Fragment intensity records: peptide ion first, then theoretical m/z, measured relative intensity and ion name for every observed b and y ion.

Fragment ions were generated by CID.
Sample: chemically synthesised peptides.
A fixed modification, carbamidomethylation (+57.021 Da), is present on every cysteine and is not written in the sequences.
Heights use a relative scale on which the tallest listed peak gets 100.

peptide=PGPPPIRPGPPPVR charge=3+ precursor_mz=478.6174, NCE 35
155.081   8 = b2
446.240   4 = b5
543.333   21 = y10 2+
591.859   100 = y11 2+
640.385   38 = y12 2+
668.896   96 = y13 2+

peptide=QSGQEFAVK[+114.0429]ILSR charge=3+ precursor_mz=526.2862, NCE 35
175.119   11 = y1
216.098   1 = b2
244.663   4 = y4 2+
262.151   48 = y2
273.119   3 = b3
365.732   98 = y5 2+
375.235   55 = y3
401.178   2 = b4
415.266   56 = y6 2+
450.785   31 = y7 2+
488.319   100 = y4
530.221   2 = b5
545.270   6 = b9 2+
588.840   14 = y9 2+
601.812   7 = b10 2+
652.870   3 = y10 2+
658.354   13 = b11 2+
677.289   6 = b6
681.380   19 = y11 2+
701.870   5 = b12 2+
724.896   7 = y12 2+
730.457   47 = y5
748.326   9 = b7
829.525   42 = y6
847.394   8 = b8
900.562   2 = y7

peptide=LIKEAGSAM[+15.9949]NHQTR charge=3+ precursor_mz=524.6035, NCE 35
227.175   5 = b2
242.660   1 = b4 2+
276.167   3 = y2
355.270   3 = b3
401.685   3 = y6 2+
404.225   4 = y3
437.203   6 = y7 2+
480.719   4 = y8 2+
484.313   9 = b4
509.230   16 = y9 2+
516.263   5 = b10 2+
541.284   4 = y4
544.749   18 = y10 2+
555.350   3 = b5
584.793   1 = b11 2+
609.270   60 = y11 2+
648.822   3 = b12 2+
655.327   4 = y5
673.318   100 = y12 2+
699.404   3 = b7
729.860   6 = y13 2+

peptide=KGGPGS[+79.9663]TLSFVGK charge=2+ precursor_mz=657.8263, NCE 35
186.124   10 = b2
204.134   40 = y2
243.145   14 = b3
282.613   43 = b6 2+
303.203   31 = y3
325.697   6 = y6 2+
333.136   4 = b7 2+
340.198   4 = b4
376.221   2 = y7 2+
389.678   3 = b8 2+
397.219   12 = b5
433.194   6 = b9 2+
450.271   37 = y4
459.720   4 = y8 2+
488.231   7 = y9 2+
506.729   18 = b10 2+
536.757   31 = y10 2+
537.303   76 = y5
556.263   17 = b11 2+
564.218   100 = b6
565.268   52 = y11 2+
584.774   9 = b12 2+
593.779   41 = y12 2+
650.387   23 = y6
751.435   49 = y7
778.349   25 = b8
865.382   10 = b9
918.433   14 = y8
975.455   8 = y9
1012.450   26 = b10
1072.507   21 = y10
1111.518   67 = b11
1129.529   31 = y11
1168.540   17 = b12
1186.550   59 = y12

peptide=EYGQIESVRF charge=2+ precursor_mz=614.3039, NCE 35
293.113   4 = b2
322.187   53 = y2
350.135   2 = b3
375.711   2 = y6 2+
421.256   14 = y3
439.740   3 = y7 2+
468.251   7 = y8 2+
478.193   7 = b4
508.288   73 = y4
531.764   34 = b9 2+
549.783   2 = y9 2+
591.277   18 = b5
637.330   100 = y5
720.320   7 = b6
750.414   65 = y6
807.352   2 = b7
878.473   4 = y7
906.420   6 = b8
935.495   23 = y8
1062.521   4 = b9

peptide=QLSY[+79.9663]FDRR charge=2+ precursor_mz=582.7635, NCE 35
175.119   7 = y1
242.150   4 = b2
297.161   2 = y4 2+
331.220   100 = y2
418.676   3 = y5 2+
446.247   3 = y3
462.192   5 = y6 2+
518.734   7 = y7 2+
572.212   1 = b4
593.315   18 = y4
719.280   2 = b5
834.307   48 = b6
836.345   4 = y5
923.377   28 = y6
990.408   4 = b7
1036.461   2 = y7